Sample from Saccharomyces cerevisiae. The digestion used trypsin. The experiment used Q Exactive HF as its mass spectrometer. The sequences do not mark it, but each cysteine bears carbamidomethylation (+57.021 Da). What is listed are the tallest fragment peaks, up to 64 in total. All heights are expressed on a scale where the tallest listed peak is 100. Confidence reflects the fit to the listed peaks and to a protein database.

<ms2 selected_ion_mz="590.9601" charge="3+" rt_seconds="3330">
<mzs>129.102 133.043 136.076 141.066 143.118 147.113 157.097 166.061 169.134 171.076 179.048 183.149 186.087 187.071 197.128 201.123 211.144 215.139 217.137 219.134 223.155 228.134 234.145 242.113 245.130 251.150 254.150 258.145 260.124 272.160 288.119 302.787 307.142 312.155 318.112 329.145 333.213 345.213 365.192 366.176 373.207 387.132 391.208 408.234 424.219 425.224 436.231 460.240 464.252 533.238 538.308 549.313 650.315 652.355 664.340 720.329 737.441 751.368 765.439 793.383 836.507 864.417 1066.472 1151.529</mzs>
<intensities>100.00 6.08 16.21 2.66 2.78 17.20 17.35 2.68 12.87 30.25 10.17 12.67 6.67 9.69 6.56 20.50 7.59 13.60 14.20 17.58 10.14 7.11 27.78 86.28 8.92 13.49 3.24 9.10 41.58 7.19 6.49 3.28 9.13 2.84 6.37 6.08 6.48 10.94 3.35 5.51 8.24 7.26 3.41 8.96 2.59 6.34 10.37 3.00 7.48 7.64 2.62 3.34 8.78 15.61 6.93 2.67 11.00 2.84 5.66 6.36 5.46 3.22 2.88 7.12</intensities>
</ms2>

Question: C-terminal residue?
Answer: K, that is, lysine.

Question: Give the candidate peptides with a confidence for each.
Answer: GVANLHLDEATGEMVSK
Estimated confidence: 99%

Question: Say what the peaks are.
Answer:
129.102,a2
147.113,y1
157.097,b2
228.134,b3
234.145,y2
288.119,internal-TGE
318.112,internal-GEM
333.213,y3
365.192,internal-NLH
366.176,internal-HLD
436.231,internal-ANLH
464.252,y4
650.315,y6
751.368,y7
1066.472,y10